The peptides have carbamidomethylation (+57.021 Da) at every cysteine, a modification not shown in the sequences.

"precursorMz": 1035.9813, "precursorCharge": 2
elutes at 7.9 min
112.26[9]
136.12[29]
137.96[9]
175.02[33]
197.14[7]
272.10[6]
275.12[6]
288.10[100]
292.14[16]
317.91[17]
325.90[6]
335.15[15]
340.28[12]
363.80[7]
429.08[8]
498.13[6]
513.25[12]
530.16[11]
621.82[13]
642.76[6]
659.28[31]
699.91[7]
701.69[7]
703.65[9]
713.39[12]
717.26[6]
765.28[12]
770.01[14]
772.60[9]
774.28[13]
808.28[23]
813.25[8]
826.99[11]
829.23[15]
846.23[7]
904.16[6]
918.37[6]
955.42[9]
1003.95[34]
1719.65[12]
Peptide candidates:
1. AM[Oxidation]YQYRPQNEDELELR [0.90]
Molecular formula: C88H135N25O31S; Calculated mass: 2069.9477 Da; Matched intensity: 46%; Bond coverage: 7 of 15; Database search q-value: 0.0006
Assignments: {"175.02": "y(1)", "288.10": "y(2)", "530.16": "y(4)", "659.28": "y(5)", "774.28": "y(6)", "621.82": "y(10)²⁺", "699.91": "y(11)²⁺", "829.23": "b(6)", "513.25": "y(4)-NH3", "136.12": "imm(Y)"}

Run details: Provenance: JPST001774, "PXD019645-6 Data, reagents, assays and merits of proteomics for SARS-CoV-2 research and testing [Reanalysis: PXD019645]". The data also support Vero E6 genome annotation and spectral libraries for DIA and PRM assays of viral proteins. Cleavage enzyme: trypsin. Tandem mass spectra were obtained on Orbitrap Fusion Lumos. Fragment m/z values are accurate only to about 0.5.